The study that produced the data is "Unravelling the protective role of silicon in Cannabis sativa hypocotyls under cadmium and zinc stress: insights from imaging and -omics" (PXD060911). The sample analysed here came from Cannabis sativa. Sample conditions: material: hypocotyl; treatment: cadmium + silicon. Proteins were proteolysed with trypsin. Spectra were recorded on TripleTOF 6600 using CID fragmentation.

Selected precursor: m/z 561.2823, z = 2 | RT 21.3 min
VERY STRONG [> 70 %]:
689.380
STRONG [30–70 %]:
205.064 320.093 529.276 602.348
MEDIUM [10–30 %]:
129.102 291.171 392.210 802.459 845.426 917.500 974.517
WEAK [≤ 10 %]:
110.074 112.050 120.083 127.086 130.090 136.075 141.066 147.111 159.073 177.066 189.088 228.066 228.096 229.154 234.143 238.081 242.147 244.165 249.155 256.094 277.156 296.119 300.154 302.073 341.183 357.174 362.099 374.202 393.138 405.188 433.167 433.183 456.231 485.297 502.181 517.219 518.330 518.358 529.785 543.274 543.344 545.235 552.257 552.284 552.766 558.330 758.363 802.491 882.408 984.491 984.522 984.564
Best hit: M(ox)GDISPLTGSK
Confidence: 99%
Theoretical neutral mass: 1120.5434 Da
Share of listed intensity explained: 65%
Bonds covered: 9 of 10
Source protein: Peroxidase (LOC115702218, A0A803QSK5)
Residues: 300-310
Neutral mass: 1120.550 Da
Order not fixed by the main ion series: P6-L7
Ion assignments: 689.380 [y7] | 602.348 [y6] | 529.276 [p-CH4SO^2] | 320.093 [b3] | 205.064 [b2] | 802.459 [y8] | 392.210 [y4] | 974.517 [y10] | 129.102 [y1-H2O] | 917.500 [y9] | 291.171 [y3] | 256.094 [b3-CH4SO] | 177.066 [a2] | 552.284 [p-H2O^2] | 141.066 [b2-CH4SO] | 147.111 [y1] | 552.766 [p-NH3^2] | 234.143 [y2] | 374.202 [y4-H2O] | 433.167 [b4]